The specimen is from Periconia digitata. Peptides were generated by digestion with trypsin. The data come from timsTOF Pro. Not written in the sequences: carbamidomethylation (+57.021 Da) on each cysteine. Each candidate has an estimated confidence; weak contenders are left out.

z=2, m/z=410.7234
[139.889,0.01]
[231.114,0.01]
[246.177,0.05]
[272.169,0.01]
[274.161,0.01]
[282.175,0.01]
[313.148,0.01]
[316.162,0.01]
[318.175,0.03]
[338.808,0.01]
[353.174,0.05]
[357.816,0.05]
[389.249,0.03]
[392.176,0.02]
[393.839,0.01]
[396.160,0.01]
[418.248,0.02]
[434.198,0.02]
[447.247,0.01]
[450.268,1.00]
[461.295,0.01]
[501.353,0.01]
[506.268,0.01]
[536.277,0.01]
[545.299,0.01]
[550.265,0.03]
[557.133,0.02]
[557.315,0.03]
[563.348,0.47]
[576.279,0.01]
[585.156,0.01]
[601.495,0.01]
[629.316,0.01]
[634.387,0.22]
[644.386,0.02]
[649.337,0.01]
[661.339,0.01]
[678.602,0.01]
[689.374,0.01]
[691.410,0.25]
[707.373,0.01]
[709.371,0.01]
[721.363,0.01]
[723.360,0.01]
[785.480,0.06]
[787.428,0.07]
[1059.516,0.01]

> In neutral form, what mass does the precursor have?
In daltons, 819.432, from (m/z − 1.00728) × 2.

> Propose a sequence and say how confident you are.
EGALGFVK
Confidence: probable, 90%

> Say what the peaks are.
{"246.177": "y2", "450.268": "y4", "563.348": "y5", "282.175": "y5++", "634.387": "y6", "691.410": "y7", "353.174": "b4-H2O"}

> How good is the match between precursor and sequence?
The error is -20.5 ppm, given a calculated m/z of 410.7318.